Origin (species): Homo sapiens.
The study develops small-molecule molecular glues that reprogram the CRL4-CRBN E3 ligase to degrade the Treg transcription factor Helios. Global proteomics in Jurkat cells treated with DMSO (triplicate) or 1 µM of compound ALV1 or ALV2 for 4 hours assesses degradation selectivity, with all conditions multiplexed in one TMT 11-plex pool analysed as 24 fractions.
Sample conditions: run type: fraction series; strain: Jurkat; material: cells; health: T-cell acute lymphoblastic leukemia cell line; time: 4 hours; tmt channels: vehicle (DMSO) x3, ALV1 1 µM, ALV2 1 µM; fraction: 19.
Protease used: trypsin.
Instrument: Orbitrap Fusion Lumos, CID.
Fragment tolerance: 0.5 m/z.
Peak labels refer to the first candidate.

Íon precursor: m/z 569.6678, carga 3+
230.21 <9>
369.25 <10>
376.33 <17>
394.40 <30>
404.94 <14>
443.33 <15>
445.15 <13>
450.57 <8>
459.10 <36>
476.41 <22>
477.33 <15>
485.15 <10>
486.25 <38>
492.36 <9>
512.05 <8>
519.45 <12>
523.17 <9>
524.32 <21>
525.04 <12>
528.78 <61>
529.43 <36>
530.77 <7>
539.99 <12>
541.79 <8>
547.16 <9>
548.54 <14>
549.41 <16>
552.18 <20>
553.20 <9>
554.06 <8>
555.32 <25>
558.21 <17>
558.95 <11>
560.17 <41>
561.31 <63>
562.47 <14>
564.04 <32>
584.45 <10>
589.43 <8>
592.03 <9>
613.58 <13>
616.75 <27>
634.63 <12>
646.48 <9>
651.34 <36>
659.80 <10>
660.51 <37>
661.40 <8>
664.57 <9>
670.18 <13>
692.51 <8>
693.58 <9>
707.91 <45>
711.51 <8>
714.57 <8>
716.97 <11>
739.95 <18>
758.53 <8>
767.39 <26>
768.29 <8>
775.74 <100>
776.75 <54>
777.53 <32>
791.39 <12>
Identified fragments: 394.40 = b3 2+ | 459.10 = b4 2+ | 476.41 = y4 | 524.32 = b5 2+ | 560.17 = b6 2+ | 564.04 = parent-H2O 3+ | 589.43 = y5 | 659.80 = b8 2+ | 791.39 = y7
Interpretation: (tmt)-K(tmt)AEEMALSLTR 99%
Mods: a TMT 6/10/11-plex tag on the N-terminus and a TMT 6/10/11-plex tag on K1
Molecular formula: C68[13C]8H133N17[15N]2O22S
Monoisotopic mass: 1705.9802 Da
Error: +0.8 ppm
Source protein: RanBP-type and C3HC4-type zinc finger-containing protein 1 (RBCK1, Q9BYM8)
Residues whose order the peaks leave open: K1-E3, L9-R11